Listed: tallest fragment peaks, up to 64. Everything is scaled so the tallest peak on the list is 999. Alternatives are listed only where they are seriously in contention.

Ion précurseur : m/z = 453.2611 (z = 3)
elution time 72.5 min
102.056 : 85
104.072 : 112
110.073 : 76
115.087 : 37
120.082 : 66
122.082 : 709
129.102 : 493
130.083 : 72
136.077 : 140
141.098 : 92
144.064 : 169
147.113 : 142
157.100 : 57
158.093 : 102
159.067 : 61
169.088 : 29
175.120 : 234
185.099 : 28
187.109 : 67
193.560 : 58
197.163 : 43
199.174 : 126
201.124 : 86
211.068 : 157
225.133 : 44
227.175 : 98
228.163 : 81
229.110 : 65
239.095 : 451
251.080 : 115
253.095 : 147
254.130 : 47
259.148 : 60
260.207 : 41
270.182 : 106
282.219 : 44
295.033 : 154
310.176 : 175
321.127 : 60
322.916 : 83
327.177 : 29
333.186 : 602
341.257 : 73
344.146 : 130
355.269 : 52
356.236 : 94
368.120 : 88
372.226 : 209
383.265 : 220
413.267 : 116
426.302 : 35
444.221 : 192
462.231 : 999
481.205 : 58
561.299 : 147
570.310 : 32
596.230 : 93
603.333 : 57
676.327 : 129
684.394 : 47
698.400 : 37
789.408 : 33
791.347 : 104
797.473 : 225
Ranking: {"VKLIIDDVEGTR": "99%"}
Molecular formula: C59H104N16O20
Calculated mass: 1356.7613 Da
Mass error: +0.1 ppm
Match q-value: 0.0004
Precursor neutral mass: 1356.761 Da
Order taken from the database: V1-L3, G10-T11
Fragment assignments: 102.056: E immonium, 158.093: y1-NH3, 175.120: y1, 333.186: y3, 341.257: b3, 344.146: internal IDD, 355.269: internal KLI, 444.221: y4-H2O, 462.231: y4, 561.299: y5, 676.327: y6, 791.347: y7, 797.473: b7

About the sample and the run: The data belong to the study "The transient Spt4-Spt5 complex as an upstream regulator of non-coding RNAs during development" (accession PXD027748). The sample was sourced from Paramecium tetraurelia. Recorded for this sample: material: whole-cell extract; time: beginning of sexual cycle (meiosis); medium: WGP medium, then starved; extract: anti-FLAG immunoprecipitate. enzyme=trypsin. Spectra were acquired on Q Exactive.